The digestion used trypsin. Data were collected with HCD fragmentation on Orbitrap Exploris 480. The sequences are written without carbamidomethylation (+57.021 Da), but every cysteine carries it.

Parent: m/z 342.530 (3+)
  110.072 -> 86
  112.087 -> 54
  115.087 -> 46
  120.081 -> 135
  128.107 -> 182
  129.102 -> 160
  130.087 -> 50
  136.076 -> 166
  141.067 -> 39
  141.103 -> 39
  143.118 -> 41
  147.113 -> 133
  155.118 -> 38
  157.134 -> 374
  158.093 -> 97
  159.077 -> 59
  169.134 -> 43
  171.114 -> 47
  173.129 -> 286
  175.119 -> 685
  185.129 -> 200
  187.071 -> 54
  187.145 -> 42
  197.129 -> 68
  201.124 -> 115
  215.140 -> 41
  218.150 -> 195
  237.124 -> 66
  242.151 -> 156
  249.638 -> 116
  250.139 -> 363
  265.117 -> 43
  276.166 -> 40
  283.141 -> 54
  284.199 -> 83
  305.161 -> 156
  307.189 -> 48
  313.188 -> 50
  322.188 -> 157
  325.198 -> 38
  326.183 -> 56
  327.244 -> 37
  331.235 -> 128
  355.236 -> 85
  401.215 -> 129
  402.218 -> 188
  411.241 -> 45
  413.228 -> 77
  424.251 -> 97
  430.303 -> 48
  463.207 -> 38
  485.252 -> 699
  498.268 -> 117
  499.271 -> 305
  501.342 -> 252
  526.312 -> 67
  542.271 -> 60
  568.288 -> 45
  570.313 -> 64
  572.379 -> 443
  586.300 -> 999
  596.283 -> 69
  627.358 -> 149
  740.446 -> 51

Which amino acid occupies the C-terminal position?
It is arginine (R).

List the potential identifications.
  VGEITLHTR: very strong, 99%

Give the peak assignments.
y1+ = 175.119 | y2+ = 276.166 | y3+ = 413.228 | y4+ = 526.312 | y5+ = 627.358 | y6+ = 740.446 | y1-NH3+ = 158.093 | a2+ = 129.102 | imm H = 110.072 | imm R-NH3 = 112.087

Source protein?
RNA 3'-terminal phosphate cyclase (A0A8R2ARZ7), residues 311 to 319.

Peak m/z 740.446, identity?
It is y6+ at m/z 740.446: the last 6 residues (ITLHTR), charge 1+.